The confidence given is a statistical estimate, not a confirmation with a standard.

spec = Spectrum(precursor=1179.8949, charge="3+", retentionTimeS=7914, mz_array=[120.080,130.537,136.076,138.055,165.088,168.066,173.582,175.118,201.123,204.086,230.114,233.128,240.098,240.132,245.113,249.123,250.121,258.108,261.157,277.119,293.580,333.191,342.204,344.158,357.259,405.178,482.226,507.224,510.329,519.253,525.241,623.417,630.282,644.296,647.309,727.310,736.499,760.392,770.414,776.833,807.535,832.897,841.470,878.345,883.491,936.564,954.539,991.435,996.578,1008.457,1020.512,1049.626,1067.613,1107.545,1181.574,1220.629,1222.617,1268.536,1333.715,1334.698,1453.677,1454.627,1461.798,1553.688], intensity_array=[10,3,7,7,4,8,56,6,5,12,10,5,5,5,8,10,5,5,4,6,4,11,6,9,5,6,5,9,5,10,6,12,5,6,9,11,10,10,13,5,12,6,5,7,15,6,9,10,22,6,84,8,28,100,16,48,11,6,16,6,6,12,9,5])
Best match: TQNYMQELMENAVFTFEQLLSPYLQGEASR (0.99)
Formula: C156H237N39O51S2; Matched intensity: 53%
Fragment matches: 120.080 (Imm-F), 136.076 (Imm-Y), 175.118 (y1), 201.123 (internal LS), 230.114 (b2), 240.098 (internal QE-H2O), 249.123 (internal FT), 258.108 (internal QE), 277.119 (internal FE), 333.191 (y3), 344.158 (b3), 405.178 (internal FEQ), 507.224 (b4), 519.253 (y5), 630.282 (y6-NH3), 647.309 (y6), 760.392 (y7), 878.345 (b7-NH3), 991.435 (b8-NH3), 1008.457 (b8), 1020.512 (y9), 1107.545 (y10), 1220.629 (y11), 1268.536 (b10), 1333.715 (y12), 1461.798 (y13)

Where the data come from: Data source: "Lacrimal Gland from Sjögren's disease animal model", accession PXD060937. The analysed material came from Mus musculus. Protease: trypsin. Fragmentation by HCD; spectra measured on Orbitrap Fusion ETD.